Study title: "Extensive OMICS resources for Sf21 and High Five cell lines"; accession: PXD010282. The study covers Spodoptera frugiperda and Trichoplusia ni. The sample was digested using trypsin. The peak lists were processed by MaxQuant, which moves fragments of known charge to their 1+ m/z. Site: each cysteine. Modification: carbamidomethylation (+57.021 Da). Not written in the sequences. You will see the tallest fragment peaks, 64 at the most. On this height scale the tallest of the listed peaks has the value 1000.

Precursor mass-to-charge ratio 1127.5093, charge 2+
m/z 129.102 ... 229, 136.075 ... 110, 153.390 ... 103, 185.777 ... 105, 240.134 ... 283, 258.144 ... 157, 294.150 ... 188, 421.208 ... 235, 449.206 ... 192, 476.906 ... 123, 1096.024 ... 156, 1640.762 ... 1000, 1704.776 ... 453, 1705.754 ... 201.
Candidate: EKYEPLDETIESEYSFM(+15.99)K, uncertain
Annotation:
m/z 129.102 ... 229 [y1-H2O+], 136.075 ... 110 [imm(Y)], 153.390 ... 103 [?], 185.777 ... 105 [?], 240.134 ... 283 [b2-H2O+], 258.144 ... 157 [b2+], 294.150 ... 188 [y2+], 421.208 ... 235 [b3+], 449.206 ... 192 [?], 476.906 ... 123 [?], 1096.024 ... 156 [?], 1640.762 ... 1000 [y14-CH4SO+], 1704.776 ... 453 [y14+], 1705.754 ... 201 [?].